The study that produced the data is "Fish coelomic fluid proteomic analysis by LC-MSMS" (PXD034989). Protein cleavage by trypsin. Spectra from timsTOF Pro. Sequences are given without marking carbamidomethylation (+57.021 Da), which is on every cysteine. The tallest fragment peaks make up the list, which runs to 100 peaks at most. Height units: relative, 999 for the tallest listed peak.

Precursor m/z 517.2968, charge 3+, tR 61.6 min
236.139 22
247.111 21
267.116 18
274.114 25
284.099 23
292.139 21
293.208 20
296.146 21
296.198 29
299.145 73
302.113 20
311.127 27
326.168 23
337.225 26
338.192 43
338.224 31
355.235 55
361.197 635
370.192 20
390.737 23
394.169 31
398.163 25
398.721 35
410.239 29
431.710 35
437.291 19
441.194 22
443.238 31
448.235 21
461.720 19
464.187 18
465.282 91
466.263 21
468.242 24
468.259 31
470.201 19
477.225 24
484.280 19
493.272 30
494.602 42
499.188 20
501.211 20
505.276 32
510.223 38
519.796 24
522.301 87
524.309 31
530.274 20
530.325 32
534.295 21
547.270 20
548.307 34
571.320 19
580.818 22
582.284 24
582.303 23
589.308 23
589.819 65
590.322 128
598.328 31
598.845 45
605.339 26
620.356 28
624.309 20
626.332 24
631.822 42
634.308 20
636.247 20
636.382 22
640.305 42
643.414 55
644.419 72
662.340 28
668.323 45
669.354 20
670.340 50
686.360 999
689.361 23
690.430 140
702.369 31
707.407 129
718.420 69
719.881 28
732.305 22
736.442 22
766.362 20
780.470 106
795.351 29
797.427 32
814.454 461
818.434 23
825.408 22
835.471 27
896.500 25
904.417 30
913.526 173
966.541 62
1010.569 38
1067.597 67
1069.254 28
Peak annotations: 361.197 is y2 +WR, 589.308 is y4 +LD, 686.360 is y5 +P, 814.454 is y6 +K, 913.526 is y7 +V, 1010.569 is y8 +P, 1067.597 is y9 +G, 534.295 is y9++, 598.328 is y10++ +Q, 355.235 is b3 +QLL, 736.442 is b7, 797.427 is y6-NH3, 398.721 is y6-H2O++, 896.500 is y7-NH3, 589.819 is y10-NH3++, 337.225 is b3-H2O, 465.282 is b4-H2O, 466.263 is b4-NH3, 522.301 is b5-H2O, 718.420 is b7-H2O, 302.113 is int DW, 326.168 is int PLD
Putative IDs:
1. QLLQGPVKPLDWR, 99%
PTMs: none
Chemical formula: C72H116N20O18
Calculated mass: 1548.8776 Da
Matched intensity: 54%
Cleavages seen: 8 of 12
Order taken from the database: Q1-L3, L10-D11, W12-R13